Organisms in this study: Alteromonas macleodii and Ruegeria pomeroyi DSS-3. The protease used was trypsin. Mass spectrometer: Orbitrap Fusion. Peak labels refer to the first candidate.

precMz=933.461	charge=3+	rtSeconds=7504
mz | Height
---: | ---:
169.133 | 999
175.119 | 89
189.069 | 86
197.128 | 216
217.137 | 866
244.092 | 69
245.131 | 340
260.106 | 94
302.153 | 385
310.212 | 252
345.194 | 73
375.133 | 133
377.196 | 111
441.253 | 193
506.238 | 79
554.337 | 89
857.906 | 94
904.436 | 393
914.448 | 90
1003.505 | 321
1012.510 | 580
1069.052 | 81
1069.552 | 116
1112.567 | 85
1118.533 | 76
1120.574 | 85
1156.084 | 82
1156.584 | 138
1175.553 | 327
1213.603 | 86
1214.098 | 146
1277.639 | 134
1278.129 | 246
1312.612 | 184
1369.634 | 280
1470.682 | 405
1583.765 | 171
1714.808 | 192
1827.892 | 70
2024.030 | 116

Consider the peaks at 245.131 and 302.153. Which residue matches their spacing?
Taking the difference yields 57.022, in agreement with glycine (G), residue mass 57.021.

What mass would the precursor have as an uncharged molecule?
With 1.00728 as the proton mass, (m/z − 1.00728) × 3 = 2797.361 Da.

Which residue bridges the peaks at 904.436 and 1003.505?
The observed gap, 99.069, agrees with the residue mass of valine (V), 99.068.

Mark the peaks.
169.133 is int. PV-CO; 175.119 is y1; 189.069 is int. MG; 197.128 is int. PV; 217.137 is a2; 244.092 is int. GAD; 245.131 is b2; 260.106 is int. MGA; 302.153 is b3; 310.212 is int. LPV; 375.133 is int. MGAD; 377.196 is y3; 441.253 is int. PVIM; 506.238 is y4; 554.337 is int. PVIMI; 857.906 is y16^2; 904.436 is y8; 914.448 is y17^2; 1003.505 is y9; 1012.510 is y19^2; 1069.052 is y20^2; 1069.552 is y20^2 iso1; 1112.567 is y21^2; 1118.533 is y10; 1156.084 is y22^2; 1156.584 is y22^2 iso1; 1175.553 is y11; 1213.603 is y23^2; 1214.098 is y23^2 iso1; 1312.612 is y12; 1369.634 is y13; 1470.682 is y14; 1583.765 is y15; 1714.808 is y16; 1827.892 is y17

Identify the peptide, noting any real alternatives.
LMGADSSLPVIMITGHGDVPMAVEAMR
Est. probability: 0.99

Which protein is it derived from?
C4-dicarboxylate transport transcriptional regulatory protein DctD (dctD-1, Q5LS76, Ruegeria pomeroyi), residues 70 to 96.

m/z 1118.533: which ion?
The peak at m/z 1118.533 is y10: the last 10 residues (DVPMAVEAMR), charge 1+.

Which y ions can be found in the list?
y1, y3, y4, y8, y9, y10, y11, y12, y13, y14, y15, y16, y17, y19, y20, y21, y22 and y23.